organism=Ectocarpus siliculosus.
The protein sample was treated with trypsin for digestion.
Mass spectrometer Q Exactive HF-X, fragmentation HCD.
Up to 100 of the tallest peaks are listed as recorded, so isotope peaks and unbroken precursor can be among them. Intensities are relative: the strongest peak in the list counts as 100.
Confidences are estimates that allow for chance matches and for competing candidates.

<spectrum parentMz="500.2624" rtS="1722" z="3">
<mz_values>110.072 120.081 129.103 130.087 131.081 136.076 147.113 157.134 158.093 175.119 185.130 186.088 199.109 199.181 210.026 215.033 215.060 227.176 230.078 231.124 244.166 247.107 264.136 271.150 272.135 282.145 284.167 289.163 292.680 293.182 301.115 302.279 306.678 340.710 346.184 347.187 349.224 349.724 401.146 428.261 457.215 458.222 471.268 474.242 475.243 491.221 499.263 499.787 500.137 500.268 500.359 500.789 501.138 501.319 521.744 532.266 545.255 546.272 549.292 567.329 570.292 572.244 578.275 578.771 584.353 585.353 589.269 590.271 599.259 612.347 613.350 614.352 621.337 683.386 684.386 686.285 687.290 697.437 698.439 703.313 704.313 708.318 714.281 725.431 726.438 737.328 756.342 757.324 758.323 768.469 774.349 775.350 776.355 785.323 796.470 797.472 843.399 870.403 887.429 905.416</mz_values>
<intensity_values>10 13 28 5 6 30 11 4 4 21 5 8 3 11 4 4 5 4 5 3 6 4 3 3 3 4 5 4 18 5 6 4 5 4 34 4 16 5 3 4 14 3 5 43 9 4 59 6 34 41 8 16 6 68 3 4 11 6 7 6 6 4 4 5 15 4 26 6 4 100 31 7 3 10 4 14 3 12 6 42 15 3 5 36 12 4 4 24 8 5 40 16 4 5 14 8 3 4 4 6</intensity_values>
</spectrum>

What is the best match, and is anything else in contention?
1. GGRVEIIANDQGNR: 0.99

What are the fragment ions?
b(6) = 612.347 | y(4) = 474.242 | y(6) = 703.313 | y(7) = 774.349 | b(7) = 725.431 | y(3) = 346.184 | b(6) 13C = 613.350 | y(5) = 589.269 | y(7)-NH3 = 757.324 | y(1) = 175.119 | y(7) 13C = 775.350 | a(6) = 584.353 | y(6) 13C = 704.313 | y(6)-NH3 = 686.285 | y(4)-NH3 = 457.215 | b(8) = 796.470 | a(7) = 697.437 | b(7) 13C = 726.438 | int. II-CO = 199.181 | y(4) 13C = 475.243 | y(7)-NH3 13C = 758.323 | b(8) 13C = 797.472 | int. AN = 186.088 | b(6) 13C2 = 614.352 | y(5) 13C = 590.271 | int. AND = 301.115 | a(7) 13C = 698.439 | a(8) = 768.469 | int. IA = 185.130 | int. ND = 230.078 | b(6) 2+ = 306.678 | int. IA-CO = 157.134 | a(6) 13C = 585.353 | y(7)-H2O = 756.342 | y(1)-NH3 = 158.093 | y(3) 13C = 347.187 | y(8) = 887.429 | y(5)-NH3 = 572.244 | y(2) = 289.163 | int. II = 227.176 | y(7) 13C2 = 776.355 | y(8)-NH3 = 870.403 | y(2)-NH3 = 272.135 | y(6)-NH3 13C = 687.290 | y(4)-NH3 13C = 458.222 | b(3) = 271.150